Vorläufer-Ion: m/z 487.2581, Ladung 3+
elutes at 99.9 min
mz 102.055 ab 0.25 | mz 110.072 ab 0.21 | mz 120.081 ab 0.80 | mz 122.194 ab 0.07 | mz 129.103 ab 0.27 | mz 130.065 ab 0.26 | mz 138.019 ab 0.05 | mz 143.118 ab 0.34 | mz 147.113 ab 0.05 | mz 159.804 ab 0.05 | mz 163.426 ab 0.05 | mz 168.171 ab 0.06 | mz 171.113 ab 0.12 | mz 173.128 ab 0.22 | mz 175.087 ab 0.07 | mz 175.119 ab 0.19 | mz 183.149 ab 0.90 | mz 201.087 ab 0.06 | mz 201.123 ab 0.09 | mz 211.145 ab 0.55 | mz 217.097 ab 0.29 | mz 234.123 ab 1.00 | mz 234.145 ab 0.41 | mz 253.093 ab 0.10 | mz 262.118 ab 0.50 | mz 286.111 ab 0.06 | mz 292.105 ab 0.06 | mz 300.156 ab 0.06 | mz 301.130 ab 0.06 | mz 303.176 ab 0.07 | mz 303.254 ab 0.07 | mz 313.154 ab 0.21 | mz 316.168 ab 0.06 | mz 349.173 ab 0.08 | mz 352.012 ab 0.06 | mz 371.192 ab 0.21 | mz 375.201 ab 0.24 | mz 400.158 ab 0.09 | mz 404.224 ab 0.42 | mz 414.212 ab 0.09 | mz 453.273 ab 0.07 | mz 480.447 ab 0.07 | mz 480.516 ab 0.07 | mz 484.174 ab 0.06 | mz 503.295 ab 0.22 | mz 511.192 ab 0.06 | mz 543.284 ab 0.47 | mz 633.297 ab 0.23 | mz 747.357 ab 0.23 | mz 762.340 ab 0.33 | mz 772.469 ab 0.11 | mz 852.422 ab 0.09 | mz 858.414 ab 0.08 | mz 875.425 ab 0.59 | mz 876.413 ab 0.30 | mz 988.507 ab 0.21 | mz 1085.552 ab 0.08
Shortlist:
- NFIPLLEFHDSK | secure, 99%
Mods: none
Molecular formula: C69H102N16O19
Calculated mass: 1458.7507 Da
Precursor mass error: +1.2 ppm
Stretches of unproven order: N1-F2, F8-H9
Explained peaks:
102.055,immonium E
110.072,immonium H
120.081,immonium F
129.103,y1-H2O+
147.113,y1+
175.087,y3++
183.149,internal IP-CO
211.145,internal IP
234.123,a2+
234.145,y2+
253.093,internal HD
262.118,b2+
349.173,y3+
375.201,b3+
400.158,internal FHD
453.273,internal PLLE
543.284,y9++
633.297,y5+
762.340,y6+
875.425,y7+
988.507,y8+
1085.552,y9+

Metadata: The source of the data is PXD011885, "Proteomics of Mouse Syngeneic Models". Sampled organism(s): Mus musculus. Ten commonly used mouse syngeneic tumor models were characterised by proteomics, alongside genomics and transcriptomics, to compare them with human tumors for immuno-oncology model selection. Cells grown in vitro and tumors grown in immunocompetent strain-matched mice were split into membrane-enriched and soluble fractions. These runs are membrane fractions, one per model. Sample conditions: strain: LLCsr; tumor type: lung cancer; extract: membrane-enriched fraction. Protease used: trypsin. Mass spectrometer: Q Exactive. Fragmentation method: HCD.